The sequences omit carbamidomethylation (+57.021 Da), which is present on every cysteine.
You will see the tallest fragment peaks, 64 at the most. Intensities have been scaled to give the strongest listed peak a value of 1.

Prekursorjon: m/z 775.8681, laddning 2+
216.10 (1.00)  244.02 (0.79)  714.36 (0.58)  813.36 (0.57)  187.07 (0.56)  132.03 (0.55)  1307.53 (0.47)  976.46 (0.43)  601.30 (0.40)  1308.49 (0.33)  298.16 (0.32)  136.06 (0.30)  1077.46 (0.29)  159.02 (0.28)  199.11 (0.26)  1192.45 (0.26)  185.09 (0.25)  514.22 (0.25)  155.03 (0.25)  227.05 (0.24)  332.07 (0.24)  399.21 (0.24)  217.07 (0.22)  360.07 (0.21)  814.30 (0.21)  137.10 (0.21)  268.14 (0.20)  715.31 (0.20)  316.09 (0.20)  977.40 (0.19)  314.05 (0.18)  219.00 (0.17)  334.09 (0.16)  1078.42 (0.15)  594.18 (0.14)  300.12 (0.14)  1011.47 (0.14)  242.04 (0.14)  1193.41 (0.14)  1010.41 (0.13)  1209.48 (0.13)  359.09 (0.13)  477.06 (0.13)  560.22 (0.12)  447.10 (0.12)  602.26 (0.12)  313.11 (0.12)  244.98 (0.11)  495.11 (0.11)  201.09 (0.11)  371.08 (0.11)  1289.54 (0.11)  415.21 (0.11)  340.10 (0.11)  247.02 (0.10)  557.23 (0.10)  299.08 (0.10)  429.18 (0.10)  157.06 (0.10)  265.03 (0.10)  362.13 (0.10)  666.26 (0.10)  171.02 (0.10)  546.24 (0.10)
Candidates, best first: {"GWDDTYVLSDMLK[Label:13C(6)15N(2)]": 0.99}
Molecular formula: C63[13C]6H103N13[15N]2O23S
Calculated mass: 1549.7214 Da
Error: +0.2 ppm
Source protein: eEF1A lysine and N-terminal methyltransferase (METTL13, Q8N6R0)
Order not shown by the fragments: G1-W2
Peak labels: 136.06 = Y immonium; 155.03 = y1; 159.02 = W immonium; 216.10 = a2; 244.02 = b2; 268.14 = y2; 359.09 = b3; 399.21 = y3; 514.22 = y4; 601.30 = y5; 602.26 = y5 13C; 714.36 = y6; 715.31 = y6 13C; 813.36 = y7; 814.30 = y7 13C; 976.46 = y8; 977.40 = y8 13C; 1077.46 = y9; 1078.42 = y9 13C; 1192.45 = y10; 1193.41 = y10 13C; 1289.54 = y11-H2O; 1307.53 = y11; 1308.49 = y11 13C

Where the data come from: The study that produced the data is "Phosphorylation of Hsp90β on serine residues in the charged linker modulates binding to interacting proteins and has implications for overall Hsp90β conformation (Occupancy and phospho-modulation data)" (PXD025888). Organism of origin: Homo sapiens. Instrument used: Orbitrap Fusion. Fragments were measured at unit resolution, so match them within 0.5 m/z.